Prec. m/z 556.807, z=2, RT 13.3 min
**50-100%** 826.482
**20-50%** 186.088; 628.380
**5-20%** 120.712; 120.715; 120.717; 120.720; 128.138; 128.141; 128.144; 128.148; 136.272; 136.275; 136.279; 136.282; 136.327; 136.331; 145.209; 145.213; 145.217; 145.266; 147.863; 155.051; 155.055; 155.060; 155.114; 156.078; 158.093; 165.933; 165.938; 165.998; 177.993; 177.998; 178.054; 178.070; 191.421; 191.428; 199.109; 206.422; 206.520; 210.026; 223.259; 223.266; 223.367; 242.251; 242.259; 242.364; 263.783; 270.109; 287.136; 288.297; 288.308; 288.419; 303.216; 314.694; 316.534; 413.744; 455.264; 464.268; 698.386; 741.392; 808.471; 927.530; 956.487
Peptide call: NATPTPIDRK
Chance of being right: 0.90
Runners-up: none
Molecular formula: C47H81N15O16
Monoisotopic mass: 1111.5986 Da
Explained intensity: 42%
Cleavages seen: 4 of 9
Peak annotations: 158.093 [a2], 186.088 [b2], 199.109 [internal TP], 270.109 [b3-NH3], 287.136 [b3], 303.216 [y2], 314.694 [y5++], 413.744 [y7++], 455.264 [y8-H2O++], 464.268 [y8++], 628.380 [y5], 808.471 [y7-H2O], 826.482 [y7], 927.530 [y8]

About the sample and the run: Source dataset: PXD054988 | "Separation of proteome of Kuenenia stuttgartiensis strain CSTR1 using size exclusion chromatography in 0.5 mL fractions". organism=Candidatus Kuenenia stuttgartensis. Sample details: run type: fraction series; strain: CSTR1; material: cell extract; extract: size exclusion fraction F3 (0.5 mL); fraction: F3. Digested with trypsin. Acquisition: HCD on Orbitrap Fusion.